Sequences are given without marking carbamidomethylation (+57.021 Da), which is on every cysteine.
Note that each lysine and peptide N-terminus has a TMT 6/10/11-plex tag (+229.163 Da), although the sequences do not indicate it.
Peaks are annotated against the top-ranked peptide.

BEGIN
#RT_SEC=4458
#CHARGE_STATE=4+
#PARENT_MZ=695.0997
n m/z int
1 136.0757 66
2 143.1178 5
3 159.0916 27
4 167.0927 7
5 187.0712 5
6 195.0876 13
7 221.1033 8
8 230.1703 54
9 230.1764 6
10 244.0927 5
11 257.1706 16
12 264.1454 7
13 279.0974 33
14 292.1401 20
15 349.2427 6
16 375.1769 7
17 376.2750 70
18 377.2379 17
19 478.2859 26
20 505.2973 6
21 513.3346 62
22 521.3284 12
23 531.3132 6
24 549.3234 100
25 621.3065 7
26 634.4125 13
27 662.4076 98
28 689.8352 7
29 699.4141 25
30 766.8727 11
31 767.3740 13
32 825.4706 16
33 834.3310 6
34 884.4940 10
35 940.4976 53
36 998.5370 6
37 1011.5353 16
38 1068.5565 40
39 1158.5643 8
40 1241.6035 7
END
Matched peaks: y1+ = 376.2750; y2+ = 513.3346; y2++ = 257.1706; y3+ = 699.4141; y5+ = 884.4940; y6+ = 998.5370; y7+ = 1158.5643; y18+++ = 767.3740; b1+ = 377.2379; b2+ = 478.2859; b3+ = 549.3234; b4+ = 662.4076; b5+ = 825.4706; b6+ = 940.4976; b7+ = 1011.5353; b8+ = 1068.5565; y8-CH4SO+ = 1241.6035; b3-H2O+ = 531.3132; a1+ = 349.2427; a3+ = 521.3284; a4+ = 634.4125; int GH-CO = 167.0927; int DA = 187.0712; int GH = 195.0876; int DAG = 244.0927; int YD = 279.0974; int PGH = 292.1401; imm(Y) = 136.0757; imm(W) = 159.0916; tag ion = 230.1703
Best match: FTAIYDAGIPGHM[Oxidation]CNGQWHK (very high, 98%)
PTMs: oxidation on M13
Formula: C119[13C]8H187N31[15N]2O33S2
Matched intensity: 92%
Bond coverage: 14 of 19
Species: Mus musculus

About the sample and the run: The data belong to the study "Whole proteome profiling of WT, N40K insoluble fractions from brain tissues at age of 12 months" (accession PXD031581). The sample was prepared from Mus musculus. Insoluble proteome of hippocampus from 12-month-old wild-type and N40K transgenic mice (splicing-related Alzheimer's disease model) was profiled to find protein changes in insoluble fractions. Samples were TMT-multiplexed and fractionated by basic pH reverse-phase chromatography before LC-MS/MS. Sample conditions: run type: fraction series; material: hippocampus; time: 12 months of age; extract: RIPA-insoluble fraction (8 M urea, 2% SDS); tmt mix: wild type and N40K transgenic; fraction: 29. The peptides come from proteins digested with trypsin. Instrument: Q Exactive HF, HCD.